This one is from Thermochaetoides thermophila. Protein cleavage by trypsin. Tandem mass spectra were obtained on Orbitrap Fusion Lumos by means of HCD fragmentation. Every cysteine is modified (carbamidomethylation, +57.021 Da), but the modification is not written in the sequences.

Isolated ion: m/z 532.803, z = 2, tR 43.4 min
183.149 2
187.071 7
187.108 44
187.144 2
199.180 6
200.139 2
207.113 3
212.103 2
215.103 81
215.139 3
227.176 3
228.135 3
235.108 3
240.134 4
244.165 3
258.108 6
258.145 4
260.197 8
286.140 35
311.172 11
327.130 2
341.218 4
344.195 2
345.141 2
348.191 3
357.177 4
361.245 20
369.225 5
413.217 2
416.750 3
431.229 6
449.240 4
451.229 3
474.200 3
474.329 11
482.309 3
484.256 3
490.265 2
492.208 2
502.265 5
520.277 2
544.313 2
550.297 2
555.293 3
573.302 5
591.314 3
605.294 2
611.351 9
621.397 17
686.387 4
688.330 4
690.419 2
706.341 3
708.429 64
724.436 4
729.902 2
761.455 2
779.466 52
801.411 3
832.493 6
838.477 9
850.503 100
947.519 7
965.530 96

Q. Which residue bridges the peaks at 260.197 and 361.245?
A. The distance between the peaks is 101.048, which fits the residue mass of threonine (T), 101.048.

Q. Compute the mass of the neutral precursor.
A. Result 1063.591 Da; calc: (m/z − 1.00728) × 2.

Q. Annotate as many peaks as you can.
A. 260.20 -> y2 +LK | 361.25 -> y3 +T | 474.33 -> y4 +L | 621.40 -> y5 +F | 708.43 -> y6 +S | 779.47 -> y7 +A | 850.50 -> y8 +A | 965.53 -> y9 +D | 215.10 -> b2 +VD | 286.14 -> b3 +A | 357.18 -> b4 +A | 690.42 -> y6-18 | 761.46 -> y7-18 | 832.49 -> y8-18 | 416.75 -> y8-18^2 | 947.52 -> y9-18 | 187.11 -> a2 | 258.15 -> a3 | 187.07 -> internal DA | 187.14 -> internal LT-28 | 207.11 -> internal SF-28 | 215.14 -> internal LT | 235.11 -> internal SF | 258.11 -> internal DAA | 345.14 -> internal DAAS | 348.19 -> internal SFL | 449.24 -> internal SFLT

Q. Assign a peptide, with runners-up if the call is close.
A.
- VDAASFLTLK	99%